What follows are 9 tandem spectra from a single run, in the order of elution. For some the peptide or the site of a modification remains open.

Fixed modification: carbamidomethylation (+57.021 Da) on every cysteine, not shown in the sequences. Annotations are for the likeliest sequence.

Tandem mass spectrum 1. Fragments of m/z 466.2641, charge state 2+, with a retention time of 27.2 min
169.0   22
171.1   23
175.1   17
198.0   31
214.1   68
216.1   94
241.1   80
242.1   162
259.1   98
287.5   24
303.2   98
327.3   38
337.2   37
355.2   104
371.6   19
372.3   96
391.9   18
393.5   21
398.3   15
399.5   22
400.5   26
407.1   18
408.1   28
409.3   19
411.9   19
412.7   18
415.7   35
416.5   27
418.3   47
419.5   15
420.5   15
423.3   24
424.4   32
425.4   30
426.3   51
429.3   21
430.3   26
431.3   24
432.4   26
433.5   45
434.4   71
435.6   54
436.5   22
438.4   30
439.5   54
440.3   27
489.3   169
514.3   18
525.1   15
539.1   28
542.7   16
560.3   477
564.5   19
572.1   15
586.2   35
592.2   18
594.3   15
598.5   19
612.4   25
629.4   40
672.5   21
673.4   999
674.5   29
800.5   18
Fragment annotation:
mz,ion
303.2,y3
418.3,y4
489.3,y5
560.3,y6
673.4,y7
259.1,b2
372.3,b3
629.4,b6
241.1,b2-18
242.1,b2-17
355.2,b3-17
426.3,b4-17
612.4,b6-17
674.5,y7 M+1
Shortlist:
  TR[Deamidated]LAADVGK (confidence 0.90)
Formula: C39H70N12O14

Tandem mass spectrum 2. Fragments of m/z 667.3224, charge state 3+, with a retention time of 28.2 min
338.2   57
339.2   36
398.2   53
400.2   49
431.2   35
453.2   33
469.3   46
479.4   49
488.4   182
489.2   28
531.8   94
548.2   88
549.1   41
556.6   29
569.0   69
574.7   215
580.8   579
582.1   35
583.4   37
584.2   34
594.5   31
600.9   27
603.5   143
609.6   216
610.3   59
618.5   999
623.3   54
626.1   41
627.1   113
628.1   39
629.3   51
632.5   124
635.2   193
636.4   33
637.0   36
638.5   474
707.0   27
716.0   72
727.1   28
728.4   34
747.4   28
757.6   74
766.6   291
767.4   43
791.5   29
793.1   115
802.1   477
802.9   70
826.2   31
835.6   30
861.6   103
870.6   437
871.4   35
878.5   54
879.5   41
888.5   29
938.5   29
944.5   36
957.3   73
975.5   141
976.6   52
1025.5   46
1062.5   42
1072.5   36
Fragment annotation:
mz,ion
548.2,y5
878.5,y8
975.5,y9
488.4,y9^2
1062.5,y10
531.8,y10^2
637.0,y12^2
716.0,y14^2
766.6,y15^2
802.1,y16^2
870.6,y17^2
580.8,y17^3
635.2,y18^3
398.2,b3
469.3,b4
728.4,b7
938.5,b9
1025.5,b10
793.1,y16-18^2
574.7,y17-18^3
549.1,y5 M+1
976.6,y9 M+1
Shortlist:
  PYHATTGPLSPSKDCGSPK (confidence 0.99)
Formula: C86H134N24O29S | Peptide ends: one end was not made by the enzyme

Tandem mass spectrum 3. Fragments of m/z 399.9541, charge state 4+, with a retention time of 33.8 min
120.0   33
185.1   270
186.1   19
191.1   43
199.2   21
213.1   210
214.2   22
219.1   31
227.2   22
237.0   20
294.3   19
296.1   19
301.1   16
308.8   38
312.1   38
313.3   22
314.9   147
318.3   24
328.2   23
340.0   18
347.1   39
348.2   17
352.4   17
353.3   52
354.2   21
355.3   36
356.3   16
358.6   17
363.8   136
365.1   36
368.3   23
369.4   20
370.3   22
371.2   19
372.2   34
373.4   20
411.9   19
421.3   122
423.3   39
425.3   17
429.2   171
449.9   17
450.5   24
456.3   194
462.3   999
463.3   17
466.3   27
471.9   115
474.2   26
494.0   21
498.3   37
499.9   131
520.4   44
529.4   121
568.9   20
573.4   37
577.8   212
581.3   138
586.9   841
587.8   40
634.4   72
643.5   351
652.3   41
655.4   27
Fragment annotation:
mz,ion
363.8,y5^2
421.3,y6^2
471.9,y7^2
314.9,y7^3
529.4,y8^2
586.9,y9^2
643.5,y10^2
429.2,y10^3
462.3,y11^3
499.9,y12^3
213.1,b2
312.1,b3
655.4,b6
577.8,y9-18^2
185.1,a2
Shortlist:
  VLVLDDTN[Deamidated]HERER (confidence 0.85)
  something unlisted (confidence 0.15)
Formula: C66H109N21O25

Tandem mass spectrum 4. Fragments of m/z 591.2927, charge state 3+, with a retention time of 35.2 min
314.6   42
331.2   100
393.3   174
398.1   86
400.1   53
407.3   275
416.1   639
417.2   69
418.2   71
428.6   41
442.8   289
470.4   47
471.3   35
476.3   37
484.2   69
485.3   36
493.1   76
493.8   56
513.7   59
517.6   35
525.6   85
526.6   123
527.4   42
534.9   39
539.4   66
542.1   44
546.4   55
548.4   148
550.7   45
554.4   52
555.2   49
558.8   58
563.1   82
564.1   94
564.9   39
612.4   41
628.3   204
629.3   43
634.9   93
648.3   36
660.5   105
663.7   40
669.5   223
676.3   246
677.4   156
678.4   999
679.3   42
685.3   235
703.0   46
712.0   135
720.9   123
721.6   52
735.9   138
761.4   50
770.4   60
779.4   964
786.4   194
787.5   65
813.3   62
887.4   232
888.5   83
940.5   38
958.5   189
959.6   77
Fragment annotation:
mz,ion
331.2,y3
418.2,y4
628.3,y6
685.3,y7
786.4,y8
887.4,y9
958.5,y10
548.4,y11^2
678.4,y13^2
735.9,y14^2
779.4,y15^2
416.1,b4
676.3,b6
813.3,b7
407.3,b7^2
442.8,b8^2
720.9,b14^2
400.1,y4-18
669.5,y13-18^2
398.1,b4-18
712.0,b14-18^2
417.2,b4 M+1
629.3,y6 M+1
787.5,y8 M+1
888.5,y9 M+1
959.6,y10 M+1
Shortlist:
  GRSDPYHATTGPLSPSK selected as M+1 (confidence 0.90)
Formula: C76H119N23O26

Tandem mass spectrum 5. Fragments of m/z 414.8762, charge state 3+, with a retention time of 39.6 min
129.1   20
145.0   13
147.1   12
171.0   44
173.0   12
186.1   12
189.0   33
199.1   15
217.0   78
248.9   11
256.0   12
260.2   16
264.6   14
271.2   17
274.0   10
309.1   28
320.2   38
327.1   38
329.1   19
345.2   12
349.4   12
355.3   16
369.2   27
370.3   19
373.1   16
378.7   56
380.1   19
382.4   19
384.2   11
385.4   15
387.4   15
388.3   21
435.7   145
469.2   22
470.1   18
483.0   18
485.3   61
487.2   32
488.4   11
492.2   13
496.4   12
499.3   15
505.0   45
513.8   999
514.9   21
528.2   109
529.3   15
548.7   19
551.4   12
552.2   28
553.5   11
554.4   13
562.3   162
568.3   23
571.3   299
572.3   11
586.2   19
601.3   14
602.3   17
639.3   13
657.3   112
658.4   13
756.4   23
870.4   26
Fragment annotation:
mz,ion
528.2,y4
657.3,y5
756.4,y6
378.7,y6^2
870.4,y7
435.7,y7^2
485.3,y8^2
513.8,y9^2
571.3,y10^2
217.0,b2
487.2,b5
129.1,y1-18
320.2,y5-18^2
562.3,y10-18^2
469.2,b5-18
568.3,b6-18
189.0,a2
488.4,b5 M+1
529.3,y4 M+1
658.4,y5 M+1
Shortlist:
  TDGVNVEMHLK (confidence 0.99)
Formula: C52H87N15O18S | Peptide ends: one end was not made by the enzyme

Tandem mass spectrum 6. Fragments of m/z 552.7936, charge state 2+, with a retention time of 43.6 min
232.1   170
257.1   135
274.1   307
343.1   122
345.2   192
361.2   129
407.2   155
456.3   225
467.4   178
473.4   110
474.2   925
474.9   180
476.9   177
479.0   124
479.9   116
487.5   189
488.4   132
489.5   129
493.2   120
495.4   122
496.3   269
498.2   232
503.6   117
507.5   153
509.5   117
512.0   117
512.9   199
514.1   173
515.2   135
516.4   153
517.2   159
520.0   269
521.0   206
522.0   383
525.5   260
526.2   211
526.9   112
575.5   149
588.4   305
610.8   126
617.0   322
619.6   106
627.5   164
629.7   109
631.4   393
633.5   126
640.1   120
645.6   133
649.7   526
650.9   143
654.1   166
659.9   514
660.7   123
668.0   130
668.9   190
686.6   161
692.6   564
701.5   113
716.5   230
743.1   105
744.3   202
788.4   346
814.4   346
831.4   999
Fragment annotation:
mz,ion
232.1,y2
345.2,y3
474.2,y4
631.4,y5
831.4,y7
274.1,b2
361.2,b3
343.1,b3-18
Shortlist:
  LCSLR[Deamidated]ELGR (confidence 0.90)
Formula: C45H81N15O15S

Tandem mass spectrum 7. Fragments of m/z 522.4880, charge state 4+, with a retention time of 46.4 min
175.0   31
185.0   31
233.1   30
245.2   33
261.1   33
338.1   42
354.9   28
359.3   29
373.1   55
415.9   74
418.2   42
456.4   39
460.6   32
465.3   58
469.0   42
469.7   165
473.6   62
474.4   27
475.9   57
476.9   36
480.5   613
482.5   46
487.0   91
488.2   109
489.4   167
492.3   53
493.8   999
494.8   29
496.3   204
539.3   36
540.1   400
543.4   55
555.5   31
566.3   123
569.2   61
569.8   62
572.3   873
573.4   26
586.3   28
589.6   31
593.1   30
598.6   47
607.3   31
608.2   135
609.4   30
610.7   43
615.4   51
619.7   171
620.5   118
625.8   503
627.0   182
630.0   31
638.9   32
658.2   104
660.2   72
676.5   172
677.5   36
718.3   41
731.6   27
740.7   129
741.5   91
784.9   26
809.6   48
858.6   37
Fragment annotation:
mz,ion
489.4,y8^2
676.5,y11^2
740.7,y12^2
809.6,y13^2
540.1,y13^3
572.3,y14^3
625.8,y15^3
658.2,y16^3
373.1,b3
607.3,b5
480.5,y8-18^2
718.3,b6-18
Shortlist:
  DPCPHQ[Deamidated]VDCFLSRPTEK (confidence 0.95)
Formula: C88H135N25O30S2

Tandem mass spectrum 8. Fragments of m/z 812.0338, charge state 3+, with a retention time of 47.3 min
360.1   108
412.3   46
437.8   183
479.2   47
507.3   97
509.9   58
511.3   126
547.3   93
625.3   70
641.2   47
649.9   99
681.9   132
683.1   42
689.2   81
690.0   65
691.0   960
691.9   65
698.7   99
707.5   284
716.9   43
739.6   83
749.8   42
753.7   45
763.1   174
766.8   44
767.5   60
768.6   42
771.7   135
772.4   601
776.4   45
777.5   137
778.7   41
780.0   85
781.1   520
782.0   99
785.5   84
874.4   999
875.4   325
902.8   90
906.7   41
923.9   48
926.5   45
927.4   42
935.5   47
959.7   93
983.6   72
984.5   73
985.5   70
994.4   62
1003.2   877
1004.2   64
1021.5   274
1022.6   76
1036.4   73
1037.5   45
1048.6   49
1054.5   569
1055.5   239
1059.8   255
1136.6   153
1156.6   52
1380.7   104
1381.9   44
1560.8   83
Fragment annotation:
mz,ion
547.3,y5
777.5,y7
874.4,y8
437.8,y8^2
1021.5,y9
511.3,y9^2
1136.6,y10
1380.7,y12
691.0,y12^2
902.8,y16^2
959.7,y17^2
1003.2,y18^2
1059.8,y19^2
926.5,b10
1054.5,b11
649.9,b13^2
707.5,b14^2
1560.8,b15
781.1,b15^2
681.9,y12-18^2
412.3,b5-18
935.5,b18-18^2
698.7,b14-18^2 or b14-17^2
875.4,y8 M+1
1022.6,y9 M+1
1055.5,b11 M+1
Shortlist:
  AGSTISNSHAQPFDFPDDSQNAK (confidence 0.99)
Formula: C103H152N30O39 | Taxon: Mus musculus | Peptide ends: one end was not made by the enzyme

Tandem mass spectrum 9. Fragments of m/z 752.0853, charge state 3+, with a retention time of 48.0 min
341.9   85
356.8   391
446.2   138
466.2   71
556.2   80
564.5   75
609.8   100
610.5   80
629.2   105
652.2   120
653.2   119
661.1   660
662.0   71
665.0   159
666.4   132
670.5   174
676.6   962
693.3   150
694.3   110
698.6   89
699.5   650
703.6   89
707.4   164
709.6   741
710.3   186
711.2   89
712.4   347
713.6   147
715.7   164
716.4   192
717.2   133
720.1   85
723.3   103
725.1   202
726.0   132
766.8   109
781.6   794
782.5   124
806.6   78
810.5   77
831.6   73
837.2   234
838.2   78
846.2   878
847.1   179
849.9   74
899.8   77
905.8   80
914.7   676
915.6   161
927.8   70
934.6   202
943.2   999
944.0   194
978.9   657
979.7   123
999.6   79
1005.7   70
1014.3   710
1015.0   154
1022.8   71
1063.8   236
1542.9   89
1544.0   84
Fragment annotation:
mz,ion
712.4,y6
356.8,y6^2
556.2,y10^2
661.1,y12^2
725.1,y13^2
781.6,y14^2
846.2,y15^2
914.7,y16^2
943.2,y17^2
629.2,y17^3
978.9,y18^2
1014.3,y19^2
676.6,y19^3
1063.8,y20^2
709.6,y20^3
693.3,b7
806.6,b8
934.6,b9
665.0,b13^2
1542.9,b15
810.5,y7-17
837.2,y15-18^2
713.6,y6 M+1
1544.0,b15 M+1
Shortlist:
  KVAAGHELQPLAIVDQRPSS[Dehydrated]R (confidence 0.35)
  KVAAGHELQPLAIVDQRPS[Dehydrated]SR (confidence 0.25)
  KVAAGHELQPLAIVD[Dehydrated]QRPSSR (confidence 0.20)
  something unlisted (confidence 0.20)
The fragments leave the site open.

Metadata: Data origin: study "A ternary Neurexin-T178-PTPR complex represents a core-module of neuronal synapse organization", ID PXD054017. Organisms in this study: Mus musculus and Rattus norvegicus. The sample: material: brain membrane fraction; treatment: affinity purification with anti-NXPH3; method: Orbitrap Elite, CID top10. Proteins were subjected to digestion with trypsin. Fragmentation was carried out by CID. Fragment masses are of low resolution, good to about 0.5 m/z.